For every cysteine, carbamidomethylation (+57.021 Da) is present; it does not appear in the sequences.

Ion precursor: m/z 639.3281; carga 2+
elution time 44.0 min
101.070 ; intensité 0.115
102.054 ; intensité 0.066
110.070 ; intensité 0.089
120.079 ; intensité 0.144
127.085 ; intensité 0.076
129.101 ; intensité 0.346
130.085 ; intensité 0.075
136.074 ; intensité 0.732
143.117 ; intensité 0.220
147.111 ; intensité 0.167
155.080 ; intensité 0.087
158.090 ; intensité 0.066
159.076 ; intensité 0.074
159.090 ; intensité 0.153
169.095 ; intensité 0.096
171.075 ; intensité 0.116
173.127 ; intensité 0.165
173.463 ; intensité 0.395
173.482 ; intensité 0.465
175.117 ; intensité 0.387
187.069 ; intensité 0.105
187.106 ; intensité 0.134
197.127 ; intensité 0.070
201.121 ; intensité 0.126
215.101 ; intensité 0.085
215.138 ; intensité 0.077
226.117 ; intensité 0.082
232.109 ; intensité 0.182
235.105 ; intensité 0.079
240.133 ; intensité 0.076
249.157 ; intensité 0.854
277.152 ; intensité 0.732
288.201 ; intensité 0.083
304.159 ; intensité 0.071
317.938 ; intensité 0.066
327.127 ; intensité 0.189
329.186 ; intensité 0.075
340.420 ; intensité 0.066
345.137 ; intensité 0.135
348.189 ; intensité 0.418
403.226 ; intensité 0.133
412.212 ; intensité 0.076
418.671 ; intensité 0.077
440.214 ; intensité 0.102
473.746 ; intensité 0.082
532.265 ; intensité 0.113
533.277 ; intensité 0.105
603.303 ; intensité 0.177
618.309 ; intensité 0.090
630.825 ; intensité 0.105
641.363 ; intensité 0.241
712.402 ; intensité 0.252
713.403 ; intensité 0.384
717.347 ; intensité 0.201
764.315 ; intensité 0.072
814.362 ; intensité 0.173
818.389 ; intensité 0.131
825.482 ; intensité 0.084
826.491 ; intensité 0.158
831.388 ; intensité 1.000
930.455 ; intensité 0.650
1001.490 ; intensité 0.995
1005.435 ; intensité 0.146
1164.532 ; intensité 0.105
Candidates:
1. LYAVNNAEVER, probability 99%
Formula: C55H88N16O19
Calculated mass: 1276.6412 Da
Matched intensity: 51%
Observed mass: 1276.642 Da
Order not fixed by the main ion series: L1-Y2
Interpreted peaks: immonium E at 102.054; immonium Y at 136.074; y1-NH3 at 158.090; y1 at 175.117; YA internal at 235.105; a2 at 249.157; b2 at 277.152; y2 at 304.159; b3 at 348.189; y3 at 403.226; y4 at 532.265; y5 at 603.303; y6 at 717.347; y7-NH3 at 814.362; y7 at 831.388; y8 at 930.455; y9 at 1001.490

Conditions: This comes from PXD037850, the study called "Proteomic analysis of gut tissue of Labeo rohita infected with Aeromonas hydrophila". The sample material stems from Labeo rohita. The sample: material: intestine tissue; treatment: vehicle (PBS injection); time: 48 hours post infection. Proteolytic enzyme: trypsin. Mass spectrometer Orbitrap Fusion, fragmentation HCD.